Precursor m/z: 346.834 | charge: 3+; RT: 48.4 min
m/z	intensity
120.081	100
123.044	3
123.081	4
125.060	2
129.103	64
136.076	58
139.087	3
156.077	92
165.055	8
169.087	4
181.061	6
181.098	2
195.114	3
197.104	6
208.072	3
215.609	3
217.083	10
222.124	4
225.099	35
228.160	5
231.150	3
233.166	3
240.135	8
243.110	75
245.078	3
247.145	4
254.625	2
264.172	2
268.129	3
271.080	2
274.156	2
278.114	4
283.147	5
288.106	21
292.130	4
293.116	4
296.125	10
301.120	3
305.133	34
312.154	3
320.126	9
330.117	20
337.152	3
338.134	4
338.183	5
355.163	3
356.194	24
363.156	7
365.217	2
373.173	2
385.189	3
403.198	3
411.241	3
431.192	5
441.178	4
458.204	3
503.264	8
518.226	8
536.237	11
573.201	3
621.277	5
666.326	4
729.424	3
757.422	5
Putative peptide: DEKYFISH (secure)
PTMs: none
Chemical formula: C48H67N11O15
Theoretical neutral mass: 1037.4818 Da
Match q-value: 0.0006
Precursor neutral mass: 1037.480 Da
Identified fragments:
120.081,F immonium
136.076,Y immonium
156.077,y1
217.083,a2
225.099,y2-H2O
243.110,y2
245.078,b2
338.183,y3-H2O
355.163,b3-H2O
356.194,y3
373.173,b3
503.264,y4
518.226,b4-H2O
536.237,b4
666.326,y5

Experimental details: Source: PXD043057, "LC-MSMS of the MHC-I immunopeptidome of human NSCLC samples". Origin (species): Homo sapiens. The samples were not digested with a protease. Spectra were acquired on orbitrap.